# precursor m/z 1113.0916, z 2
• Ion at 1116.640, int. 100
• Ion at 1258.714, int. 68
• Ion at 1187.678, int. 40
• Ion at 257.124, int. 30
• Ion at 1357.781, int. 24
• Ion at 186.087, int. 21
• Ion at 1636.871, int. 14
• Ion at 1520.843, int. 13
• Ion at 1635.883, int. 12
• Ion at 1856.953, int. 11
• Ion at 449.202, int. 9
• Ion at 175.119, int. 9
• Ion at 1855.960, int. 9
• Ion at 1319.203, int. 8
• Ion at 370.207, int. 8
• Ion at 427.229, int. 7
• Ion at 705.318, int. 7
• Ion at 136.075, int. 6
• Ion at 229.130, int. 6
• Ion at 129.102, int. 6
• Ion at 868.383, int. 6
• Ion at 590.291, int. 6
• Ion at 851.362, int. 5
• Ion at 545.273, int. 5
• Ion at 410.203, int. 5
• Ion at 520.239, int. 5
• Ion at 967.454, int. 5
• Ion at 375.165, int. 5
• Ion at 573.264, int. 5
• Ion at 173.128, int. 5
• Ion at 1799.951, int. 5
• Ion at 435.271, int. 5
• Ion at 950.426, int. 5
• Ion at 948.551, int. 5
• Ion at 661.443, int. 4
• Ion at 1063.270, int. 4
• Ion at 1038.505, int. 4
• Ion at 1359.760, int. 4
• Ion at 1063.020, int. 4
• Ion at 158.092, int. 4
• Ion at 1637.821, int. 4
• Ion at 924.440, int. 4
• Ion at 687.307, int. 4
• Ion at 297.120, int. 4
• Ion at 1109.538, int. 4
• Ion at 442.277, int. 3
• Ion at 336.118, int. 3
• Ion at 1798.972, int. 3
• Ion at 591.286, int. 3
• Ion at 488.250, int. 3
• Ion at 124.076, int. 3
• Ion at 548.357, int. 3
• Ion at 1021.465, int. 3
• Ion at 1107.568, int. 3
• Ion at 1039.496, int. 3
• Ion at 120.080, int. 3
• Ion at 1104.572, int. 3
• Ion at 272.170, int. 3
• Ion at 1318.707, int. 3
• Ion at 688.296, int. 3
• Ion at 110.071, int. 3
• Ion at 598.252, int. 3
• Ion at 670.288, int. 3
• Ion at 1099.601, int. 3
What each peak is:
y1 175.12
y3 435.27
y4 548.36
y5 661.44
y8 948.55
y10 1116.64
y11 1187.68
y12 1258.71
y13 1357.78
y14 1520.84
y15 1635.88
y17 1855.96
b2 186.09
b3 257.12
b4 370.21
b5 427.23
b6 590.29
b7 705.32
b8 868.38
b9 967.45
b11 1109.54
y10-NH3 1099.60
b5-NH3 410.20
b6-NH3 573.26
b7-H2O 687.31
b7-NH3 688.30
b8-NH3 851.36
b9-NH3 950.43
b10-NH3 1021.47
a2 158.09
a3 229.13
prec-NH3 2+ 1104.57
internal GYD 336.12
internal LGYD 449.20
immonium F 120.08
immonium Y 136.08
y17 13C 1856.95
Ranked matches:
* NAALGYDYVAAPASAELLFLR (0.90)
Modifications: none | Theoretical neutral mass: 2224.1528 Da | Error: +7.1 ppm | Share of listed intensity explained: 80% | Backbone bonds with an ion: 15 of 20 | Protein: Citramalate synthase (Amuc_2039, B2UP78) | Residues: 369-389 | Protein's organism: Akkermansia muciniphila | Residues whose order the peaks leave open: N1-A2, P12-A13, S14-E16, F19-L20

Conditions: Sampled organism(s): Akkermansia muciniphila ATCC BAA-835. Recorded for this sample: strain: MucT (ATCC BAA-835); material: cells; medium: basal medium; treatment: vehicle control; time: 21 h. Digest: trypsin. Precursors were fragmented using HCD; instrument: Orbitrap Exploris 480.